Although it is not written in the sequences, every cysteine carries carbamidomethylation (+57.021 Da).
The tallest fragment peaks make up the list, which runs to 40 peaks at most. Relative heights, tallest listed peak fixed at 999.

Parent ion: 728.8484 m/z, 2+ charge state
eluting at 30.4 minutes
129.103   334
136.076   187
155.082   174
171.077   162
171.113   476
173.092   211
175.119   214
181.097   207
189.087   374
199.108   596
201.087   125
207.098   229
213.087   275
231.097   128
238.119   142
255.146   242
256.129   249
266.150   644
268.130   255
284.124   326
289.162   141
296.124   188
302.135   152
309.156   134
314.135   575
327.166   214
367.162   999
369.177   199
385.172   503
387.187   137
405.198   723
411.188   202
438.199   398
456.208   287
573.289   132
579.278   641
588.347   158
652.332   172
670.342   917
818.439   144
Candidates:
- ETATAPTDPPAPTST | 90%
PTMs: none; Precursor mass error: +6.4 ppm; Share of listed intensity explained: 53%; Bonds covered: 6 of 14; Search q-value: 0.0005; Protein's organism: Mus musculus; Measured neutral mass: 1455.682 Da
Peak annotations: 670.342 [y7], 405.198 [y4], 266.150 [int(PPA)], 579.278 [int(PTDPPA)], 314.135 [int(PTD)], 385.172 [b4-H2O], 189.087 [y2-H2O], 284.124 [b3-H2O], 456.208 [b5-H2O], 213.087 [b2-H2O], 207.098 [y2], 411.188 [int(PTDP)], 296.124 [int(PTD-H2O)], 652.332 [y7-H2O], 302.135 [b3], 387.187 [y4-H2O], 573.289 [y6], 231.097 [b2]

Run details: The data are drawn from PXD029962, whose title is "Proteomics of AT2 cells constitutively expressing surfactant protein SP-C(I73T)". The biological source of the sample is Mus musculus. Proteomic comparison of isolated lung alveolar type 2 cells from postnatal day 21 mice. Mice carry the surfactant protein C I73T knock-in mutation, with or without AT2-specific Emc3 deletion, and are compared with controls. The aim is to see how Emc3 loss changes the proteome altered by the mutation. Experimental condition: strain: C57BL/6J; material: isolated lung alveolar type 2 cells; genotype: wild type (WT/CreERT). Digestion of the proteins employed trypsin. Instrument = Q Exactive HF; fragmentation = HCD.